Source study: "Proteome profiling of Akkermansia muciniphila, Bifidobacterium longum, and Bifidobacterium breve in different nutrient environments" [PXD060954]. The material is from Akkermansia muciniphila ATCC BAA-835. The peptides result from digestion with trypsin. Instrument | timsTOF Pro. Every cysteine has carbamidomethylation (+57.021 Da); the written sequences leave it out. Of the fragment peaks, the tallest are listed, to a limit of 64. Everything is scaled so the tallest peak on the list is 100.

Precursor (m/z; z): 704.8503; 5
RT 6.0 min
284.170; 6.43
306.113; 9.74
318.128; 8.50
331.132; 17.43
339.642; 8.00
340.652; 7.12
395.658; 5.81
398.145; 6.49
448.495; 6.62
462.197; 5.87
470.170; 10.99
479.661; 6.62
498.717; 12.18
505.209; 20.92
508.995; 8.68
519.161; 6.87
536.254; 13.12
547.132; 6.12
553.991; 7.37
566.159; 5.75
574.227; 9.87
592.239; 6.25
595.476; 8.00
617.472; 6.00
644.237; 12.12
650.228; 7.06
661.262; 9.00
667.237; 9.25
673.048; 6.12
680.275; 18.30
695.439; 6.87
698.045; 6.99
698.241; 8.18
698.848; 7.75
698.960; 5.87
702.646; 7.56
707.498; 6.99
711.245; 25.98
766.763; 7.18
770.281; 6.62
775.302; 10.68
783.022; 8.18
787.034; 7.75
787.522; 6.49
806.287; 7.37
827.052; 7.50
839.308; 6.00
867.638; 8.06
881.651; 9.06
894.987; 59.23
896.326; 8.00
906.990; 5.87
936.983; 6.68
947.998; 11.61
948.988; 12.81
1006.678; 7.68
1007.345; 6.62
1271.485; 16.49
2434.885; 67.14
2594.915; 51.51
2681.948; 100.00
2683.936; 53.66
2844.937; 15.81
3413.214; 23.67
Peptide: AM(+15.99)SAQSSCSCGGQCDKENCDCDGKCDHDHK
Confidence: fairly high
Other contenders: -
Mods: oxidation on M2
Calculated monoisotopic mass: 3519.2367 Da
Intensity explained: 40%
Bonds covered: 11 of 29
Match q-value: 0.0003
From protein: YlbF family regulator (Amuc_1588, B2ULM1)
Protein positions: 131-160
Organism: Akkermansia muciniphila
Fragment ions: 284.170 (y2), 306.113 (b3), 498.717 (y8++), 505.209 (b5), 536.254 (y4), 574.227 (b6-H2O), 592.239 (b6), 661.262 (b7-H2O), 775.302 (b8-CH4SO), 839.308 (b8), 947.998 (y23+++), 1271.485 (y10), 2434.885 (y20), 2594.915 (y21), 2681.948 (y22)